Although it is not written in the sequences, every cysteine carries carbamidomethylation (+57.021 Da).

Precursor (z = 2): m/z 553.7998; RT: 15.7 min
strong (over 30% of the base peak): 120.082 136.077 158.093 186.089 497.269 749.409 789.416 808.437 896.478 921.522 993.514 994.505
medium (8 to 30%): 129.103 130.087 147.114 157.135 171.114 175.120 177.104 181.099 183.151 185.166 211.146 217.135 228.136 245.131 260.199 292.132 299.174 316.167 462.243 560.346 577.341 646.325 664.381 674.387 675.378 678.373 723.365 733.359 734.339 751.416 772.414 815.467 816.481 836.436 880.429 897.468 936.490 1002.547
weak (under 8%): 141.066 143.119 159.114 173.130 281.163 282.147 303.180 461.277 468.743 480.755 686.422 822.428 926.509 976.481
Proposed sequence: NALGSSFIAAR
Confidence: probable
Lower-ranked matches: none close
Molecular formula: C48H79N15O15 | Calculated mass: 1105.5880 Da | Precursor mass error: -2.7 ppm | Intensity explained: 31% | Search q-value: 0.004 | Protein's organism: Homo sapiens | Measured neutral mass: 1105.585 Da | Stretches of unproven order: N1-A2, S6-A10
Peak labels: immonium F (120.082), a2 (158.093), y1 (175.120), b2 (186.089), b3-H2O (281.163), b3-NH3 (282.147), b3 (299.174), y6 (664.381), y7 (751.416), y8 (808.437), y9 (921.522)

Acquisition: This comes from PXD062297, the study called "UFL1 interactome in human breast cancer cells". The sample under study is from Homo sapiens. Sample conditions: strain: MDA-MB-231; material: cells; genotype: stable expression of Flag-UFL1; treatment: MG132; anti-Flag pull-down of Flag-UFL1; time: 6 h MG132; extract: anti-Flag immunoprecipitate, in-gel tryptic digest. The proteins underwent trypsin digestion. Note that the data were acquired on Q Exactive with HCD fragmentation.